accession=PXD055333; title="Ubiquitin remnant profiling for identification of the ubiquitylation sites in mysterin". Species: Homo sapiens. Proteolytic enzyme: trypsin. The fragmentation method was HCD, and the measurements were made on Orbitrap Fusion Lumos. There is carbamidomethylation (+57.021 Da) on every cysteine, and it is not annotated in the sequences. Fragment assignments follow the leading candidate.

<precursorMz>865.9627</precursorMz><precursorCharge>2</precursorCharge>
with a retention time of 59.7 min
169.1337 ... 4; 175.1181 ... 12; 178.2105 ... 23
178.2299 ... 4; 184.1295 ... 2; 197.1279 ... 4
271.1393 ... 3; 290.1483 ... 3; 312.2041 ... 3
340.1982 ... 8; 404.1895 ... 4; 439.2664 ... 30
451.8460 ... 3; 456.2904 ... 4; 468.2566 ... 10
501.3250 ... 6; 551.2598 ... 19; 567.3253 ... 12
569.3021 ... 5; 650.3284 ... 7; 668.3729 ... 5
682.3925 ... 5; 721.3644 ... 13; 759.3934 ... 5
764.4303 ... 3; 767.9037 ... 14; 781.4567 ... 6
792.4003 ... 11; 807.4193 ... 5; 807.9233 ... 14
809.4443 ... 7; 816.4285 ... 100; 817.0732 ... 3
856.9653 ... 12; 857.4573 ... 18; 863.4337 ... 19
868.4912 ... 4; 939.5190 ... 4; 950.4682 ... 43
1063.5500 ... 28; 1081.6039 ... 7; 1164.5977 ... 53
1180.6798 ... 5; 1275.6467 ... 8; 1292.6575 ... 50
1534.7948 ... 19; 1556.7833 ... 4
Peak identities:
a2	169.1337
y1	175.1181
b2	197.1279
y2	290.1483
int PK(gg)-CO	312.2041
int PK(gg)	340.1982
y3	404.1895
b3	439.2664
int PK(gg)Q	468.2566
y4	551.2598
b4	567.3253
int PK(gg)QT	569.3021
y5	650.3284
b5	668.3729
int PK(gg)QTL	682.3925
y6	721.3644
y13-NH3++	759.3934
b6-NH3	764.4303
y13++	767.9037
b6	781.4567
y7	792.4003
y14-H2O++	807.4193
y14-NH3++	807.9233
y14++	816.4285
precursor-H2O++	856.9653
precursor-NH3++	857.4573
y8	863.4337
b7	868.4912
b8	939.5190
y9	950.4682
y10	1063.5500
b10	1081.6039
y11	1164.5977
b11	1180.6798
y12-NH3	1275.6467
y12	1292.6575
y13	1534.7948
b14	1556.7833
Shortlist:
* VPK(gg)QTLSAAAVFNDR [secure]
Modifications: a diglycine remnant of ubiquitin on K3; Calculated mass: 1729.9111 Da; Precursor error: -0.2 ppm; Bonds covered: 14 of 14; Protein match: E3 ubiquitin-protein ligase RNF213 (RNF213, Q63HN8); Protein positions: 1969-1983; Measured neutral mass: 1729.911 Da; Order taken from the database: none